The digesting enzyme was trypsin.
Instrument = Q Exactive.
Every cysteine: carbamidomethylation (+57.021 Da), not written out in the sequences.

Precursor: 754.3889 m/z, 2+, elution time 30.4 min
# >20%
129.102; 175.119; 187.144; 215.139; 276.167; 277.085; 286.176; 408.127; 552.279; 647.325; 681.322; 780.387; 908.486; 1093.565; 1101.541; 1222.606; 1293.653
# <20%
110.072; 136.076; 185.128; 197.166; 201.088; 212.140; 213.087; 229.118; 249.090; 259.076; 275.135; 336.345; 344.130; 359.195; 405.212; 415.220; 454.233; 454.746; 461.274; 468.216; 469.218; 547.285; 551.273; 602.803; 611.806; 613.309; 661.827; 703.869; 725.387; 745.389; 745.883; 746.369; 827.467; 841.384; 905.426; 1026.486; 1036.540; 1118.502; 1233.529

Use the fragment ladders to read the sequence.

A precursor at m/z 754.3889 with charge 2+ means a neutral mass of 1506.763 Da.

Beginning at water plus a proton (19.018), read the y ions from the C-terminus:
y1 175.119: +156.101 = R
y2 276.167: +101.048 = T
y3 405.212: +129.045 = E
y4 552.279: +147.067 = F
y5 681.322: +129.043 = E
y6 780.387: +99.065 = V
y7 908.486: +128.099 = K
y8 1036.540: +128.054 = Q
y9 1093.565: +57.025 = G
y10 1222.606: +129.041 = E
y11 1293.653: +71.047 = A
From the last y ion to the whole peptide (MH+): 214.12 = a gap that fits L/I + T (order open)

b ions: N-terminus first, starting mass one proton (1.007):
b2 215.139: +214.132 = a gap that fits L/I + T (order open)
b3 286.176: +71.037 = A
b4 415.220: +129.044 = E
b(n) 827.467: +412.247 = a stretch of undetermined residues

Partial sequence: <gap 214.132>AEGQKVEFETR.

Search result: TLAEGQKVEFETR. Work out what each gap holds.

The gap of 214.132 is TL, calculated 214.132.
The peptide's calculated mass is 1506.768 Da.

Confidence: very high, 99%
Ions assigned: 175.119 y1 | 185.128 internal-LA | 187.144 a2 | 201.088 internal-AE | 215.139 b2 | 229.118 internal-VE | 276.167 y2 | 286.176 b3 | 405.212 y3 | 415.220 b4 | 454.233 b5-H2O | 454.746 y7++ | 547.285 y9++ | 552.279 y4 | 602.803 y10-H2O++ | 611.806 y10++ | 647.325 y11++ | 681.322 y5 | 703.869 y12++ | 745.389 p-H2O++ | 745.883 p-NH3++ | 780.387 y6 | 827.467 b8 | 908.486 y7 | 1036.540 y8 | 1093.565 y9 | 1222.606 y10 | 1293.653 y11
Another precursor seems to contribute: M[+15.9949]EMPVEAEDGGTVK (2+), giving 277.085 b2 | 408.127 b3 | 461.274 y5 | 905.426 y9 | 1101.541 y11